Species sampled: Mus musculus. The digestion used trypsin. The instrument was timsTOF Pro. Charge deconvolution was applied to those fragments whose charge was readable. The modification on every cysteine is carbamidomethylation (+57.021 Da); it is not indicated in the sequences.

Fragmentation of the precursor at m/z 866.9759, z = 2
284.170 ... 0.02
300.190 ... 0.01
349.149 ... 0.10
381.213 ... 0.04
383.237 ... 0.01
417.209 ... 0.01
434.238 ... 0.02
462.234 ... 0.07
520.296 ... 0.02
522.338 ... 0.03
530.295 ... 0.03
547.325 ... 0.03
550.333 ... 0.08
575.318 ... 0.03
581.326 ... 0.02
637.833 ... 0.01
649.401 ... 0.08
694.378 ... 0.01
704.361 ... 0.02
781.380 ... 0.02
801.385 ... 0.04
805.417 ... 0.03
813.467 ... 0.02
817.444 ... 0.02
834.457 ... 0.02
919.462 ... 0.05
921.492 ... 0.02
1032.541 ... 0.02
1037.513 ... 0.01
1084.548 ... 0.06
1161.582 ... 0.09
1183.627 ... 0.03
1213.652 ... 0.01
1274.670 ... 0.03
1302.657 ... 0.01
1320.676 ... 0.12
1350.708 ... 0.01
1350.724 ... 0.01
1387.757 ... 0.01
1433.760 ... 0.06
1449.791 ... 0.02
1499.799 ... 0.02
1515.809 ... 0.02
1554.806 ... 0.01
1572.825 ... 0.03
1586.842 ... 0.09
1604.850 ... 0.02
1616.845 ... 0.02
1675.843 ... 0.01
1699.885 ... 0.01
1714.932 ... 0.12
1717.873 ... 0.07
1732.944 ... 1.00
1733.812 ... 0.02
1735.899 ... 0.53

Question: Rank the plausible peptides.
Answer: VSILHVYSSLNHVHK, confident

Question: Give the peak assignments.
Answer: 284.170 y2, 383.237 y3, 520.296 y4, 834.457 y7, 921.492 y8, 1084.548 y9, 1183.627 y10, 1320.676 y11, 1433.760 y12, 817.444 y14^2, 300.190 b3, 550.333 b5, 649.401 b6, 1213.652 b11, 1350.724 b12, 1449.791 b13, 1586.842 b14, 1302.657 y11-H2O, 1616.845 y14-NH3, 522.338 a5, 1732.944 precursor